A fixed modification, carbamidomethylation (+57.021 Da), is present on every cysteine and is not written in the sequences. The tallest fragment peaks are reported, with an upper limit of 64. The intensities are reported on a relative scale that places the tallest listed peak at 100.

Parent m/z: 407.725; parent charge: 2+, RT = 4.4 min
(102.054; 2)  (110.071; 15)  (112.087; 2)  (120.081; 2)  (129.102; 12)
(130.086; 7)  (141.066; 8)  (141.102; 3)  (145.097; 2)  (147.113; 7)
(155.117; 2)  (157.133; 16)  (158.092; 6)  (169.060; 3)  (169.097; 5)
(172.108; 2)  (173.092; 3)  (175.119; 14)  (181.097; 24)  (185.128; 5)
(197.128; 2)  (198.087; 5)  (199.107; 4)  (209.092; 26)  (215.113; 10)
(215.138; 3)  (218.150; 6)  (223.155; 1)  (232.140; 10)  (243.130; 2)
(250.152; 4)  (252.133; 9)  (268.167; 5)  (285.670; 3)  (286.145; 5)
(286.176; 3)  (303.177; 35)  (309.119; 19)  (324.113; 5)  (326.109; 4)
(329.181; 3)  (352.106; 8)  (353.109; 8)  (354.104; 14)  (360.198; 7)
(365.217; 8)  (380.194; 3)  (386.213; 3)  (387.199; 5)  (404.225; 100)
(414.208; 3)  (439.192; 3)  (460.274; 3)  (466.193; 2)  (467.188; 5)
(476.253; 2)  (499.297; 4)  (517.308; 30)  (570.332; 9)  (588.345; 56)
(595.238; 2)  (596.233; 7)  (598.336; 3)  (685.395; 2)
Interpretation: EPALTAGR (99%)
Theoretical neutral mass: 813.4345 Da
Share of listed intensity explained: 63%
Neutral mass: 813.435 Da
Peak assignments: {"a1+": 102.054, "R-NH3 immonium": 112.087, "internal-PA-CO": 141.102, "internal-TA-CO": 145.097, "internal-AL-CO": 157.133, "y1-NH3+": 158.092, "internal-PA": 169.097, "internal-TA": 173.092, "y1+": 175.119, "internal-AL": 185.128, "internal-LT-H2O": 197.128, "a2+": 199.107, "b2-H2O+": 209.092, "y2-NH3+": 215.113, "internal-LT": 215.138, "y2+": 232.140, "y5-H2O++": 250.152, "internal-ALT-H2O": 268.167, "y6-H2O++": 285.670, "internal-ALT": 286.176, "y3+": 303.177, "y4-H2O+": 386.213, "y4-NH3+": 387.199, "y4+": 404.225, "y5-H2O+": 499.297, "y5+": 517.308, "y6-H2O+": 570.332, "y6+": 588.345, "y7+": 685.395}

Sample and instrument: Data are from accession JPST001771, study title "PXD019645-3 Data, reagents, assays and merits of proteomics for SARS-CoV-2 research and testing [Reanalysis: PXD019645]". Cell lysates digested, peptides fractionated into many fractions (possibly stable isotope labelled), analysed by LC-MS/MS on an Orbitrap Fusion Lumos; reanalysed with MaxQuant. Recorded for this sample: material: cells. enzyme=trypsin. Acquired on Orbitrap Fusion Lumos.